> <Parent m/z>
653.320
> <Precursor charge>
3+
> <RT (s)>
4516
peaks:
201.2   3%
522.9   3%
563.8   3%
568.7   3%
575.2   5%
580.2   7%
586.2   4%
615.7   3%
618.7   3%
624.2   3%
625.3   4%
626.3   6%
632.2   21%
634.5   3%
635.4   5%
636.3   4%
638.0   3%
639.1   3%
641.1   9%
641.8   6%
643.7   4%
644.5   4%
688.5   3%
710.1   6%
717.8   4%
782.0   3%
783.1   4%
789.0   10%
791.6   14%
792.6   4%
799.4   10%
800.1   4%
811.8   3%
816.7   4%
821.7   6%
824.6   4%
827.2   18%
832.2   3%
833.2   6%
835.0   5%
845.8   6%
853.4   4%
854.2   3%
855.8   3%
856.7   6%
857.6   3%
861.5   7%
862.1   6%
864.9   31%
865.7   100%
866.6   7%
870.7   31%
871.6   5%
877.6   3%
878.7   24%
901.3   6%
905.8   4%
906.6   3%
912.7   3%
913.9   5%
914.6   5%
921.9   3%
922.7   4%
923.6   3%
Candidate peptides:
- MASAYNM[Oxidation]EVEKIEASLR: 70%
- M[Oxidation]ASAYNMEVEKIEASLR: 30%
Protein: Trigger factor (tig, Q180E9)
Position in protein: 385-401
Species: Clostridioides difficile
Neutral mass: 1956.938 Da
Identified fragments (top candidate):
y15^2 878.7
y13^2 or y7-17 799.4
y5 575.2
y6 688.5

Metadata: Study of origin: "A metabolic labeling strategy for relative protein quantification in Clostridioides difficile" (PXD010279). This sample is of Clostridioides difficile 630 origin. Cleaved with trypsin. Run on LTQ Orbitrap Velos, fragmented with CID. Fragments were measured at unit resolution, so match them within 0.5 m/z.